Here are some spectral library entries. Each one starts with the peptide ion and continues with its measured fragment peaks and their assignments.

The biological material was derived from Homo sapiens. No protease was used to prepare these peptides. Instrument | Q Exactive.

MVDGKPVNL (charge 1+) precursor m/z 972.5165
68.154 10
70.066 35 imm. P
72.081 5 imm. V
84.045 3
84.081 31 imm. K-NH3
86.097 11 imm. L/I
87.056 1 imm. N
98.060 2
101.071 3
102.055 3
104.053 22 imm. M
110.071 6
115.086 2
120.080 1
126.055 3
129.102 100
136.075 3
138.055 3
141.102 1
158.099 4
169.133 11
186.123 27
187.143 4
195.112 4
197.128 15
199.180 1
200.138 1
203.121 29 a2
204.087 1
215.139 6
226.155 2
227.102 4
228.134 4 y2-H2O
229.118 6
231.115 16 b2
246.144 16 y2
265.130 2
272.123 4 int(VDG)
283.139 33
283.169 1
296.161 1
301.150 23 int(DGK)
304.097 2
311.170 11 int(PVN)
312.154 6
314.134 1
324.154 15
329.184 2
345.212 1 y3
346.142 13 b3
382.203 5
382.249 1
397.172 1
397.246 3
400.218 3 int(VDGK)
403.165 8 b4
411.186 6
415.184 1
420.188 1
425.237 4 y4-NH3
442.265 21 y4
476.212 2
479.259 2
494.222 3
497.271 6
512.233 2
513.245 4 b5-H2O
529.260 5
531.256 7 b5
570.357 2 y5
596.341 1
622.283 1
627.377 3 y6
628.310 4 b6
640.293 6
643.308 1
658.299 2
660.318 7
727.377 2 b7
739.361 1
740.354 2
757.370 52
784.069 1
Certainty: almost certain

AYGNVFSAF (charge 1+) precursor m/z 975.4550
70.029 4
70.065 18
72.081 37 imm. V
84.081 11
86.097 14
87.056 17 imm. N
110.071 4
120.080 47 imm. F
127.050 8
129.102 9
131.081 5
136.075 91 imm. Y
141.065 7
155.044 7
159.076 13
166.086 23 y1
169.097 6
171.112 5
172.071 51
186.123 25
195.076 6
207.112 88 a2
214.118 25
217.097 18
219.113 6 y2-H2O
219.148 11
221.091 11
223.107 11
226.118 19
233.127 5
235.107 100 b2
237.123 27 y2
243.110 9
243.145 17
245.164 7
247.144 16
254.112 6
261.122 8
261.159 32
271.110 4
271.139 68 int(GNV)
273.158 8
287.101 16
288.134 26
289.155 23
290.113 12
292.129 23 b3
297.154 22
299.138 10
306.144 12 y3-H2O
307.141 6
309.158 14
314.181 6
316.164 10 int(VFS-H2O)
324.154 5 y3
325.150 26
334.174 7 int(VFS)
335.134 65 int(YGN)
337.153 9
342.177 22
344.161 7
345.116 4
346.174 8
352.162 4
361.149 46
361.188 6 int(NVF)
363.128 5
373.187 20
375.164 7
378.176 17
387.202 5
389.135 12
389.187 20
394.174 9
401.181 14
406.166 50
406.210 10
411.198 8
415.198 14
432.184 8
432.227 7
434.203 24 int(YGNV)
444.228 11
459.235 9
460.219 65
472.216 11
477.247 31 a5
487.229 8 b5-H2O
488.213 23 b5-NH3
491.226 6
505.239 52 b5
508.210 10
531.253 9
536.253 14
559.250 5
562.264 7
574.259 6
607.287 22
635.282 7 b6-NH3
645.296 6
Certainty: almost certain

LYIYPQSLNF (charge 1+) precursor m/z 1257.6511
87.054 5 imm. N
91.054 3
101.071 17 imm. Q
102.055 2
105.033 1
110.071 6
115.086 18
120.080 9 imm. F
126.054 1
129.062 2
129.102 18
136.075 24 imm. Y
138.054 2
157.060 1
159.091 2
166.085 1 y1
167.080 5
173.127 3
183.148 3
198.085 2
198.122 13
201.122 5
211.143 4
212.101 3
216.096 6
226.117 94
227.952 2
228.133 3
233.127 5
243.144 4
249.158 37 a2
261.122 6
263.102 3
277.153 100 b2
278.112 5
280.127 13 y2
285.152 3
295.138 25 int(PQS-H2O)
296.121 2
296.195 3
301.188 1
311.169 3 int(QSL-H2O)
312.157 1
313.148 60 int(PQS)
315.165 4 int(SLN)
316.149 3
329.181 3 int(QSL)
330.175 3
339.163 1
339.201 3
345.215 4
357.175 2
374.206 7 int(IYP)
380.228 7
382.170 2
389.179 7 int(YPQ)
390.237 27 b3
391.193 1
395.192 3
398.187 1
398.237 10
408.222 26
409.212 4
426.235 19 int(PQSL)
427.181 2
440.213 3 int(YIY)
443.220 1 int(QSLN)
444.205 1
458.200 5
459.255 2
476.210 5 int(YPQS)
477.243 4
480.241 2 y4
495.253 2
502.263 2 int(IYPQ)
505.236 3
508.273 1
522.266 3
523.248 11
524.237 1
525.302 2
539.314 1
540.273 14 int(PQSLN)
541.258 12
543.288 2
558.286 2
561.302 6
571.283 5
589.292 3
608.306 1
657.355 1
660.329 2
670.313 6
684.364 2
687.339 4 y6-H2O
688.320 7 y6-NH3
702.372 3
703.342 2
705.352 30 y6
868.413 4 y7
Certainty: almost certain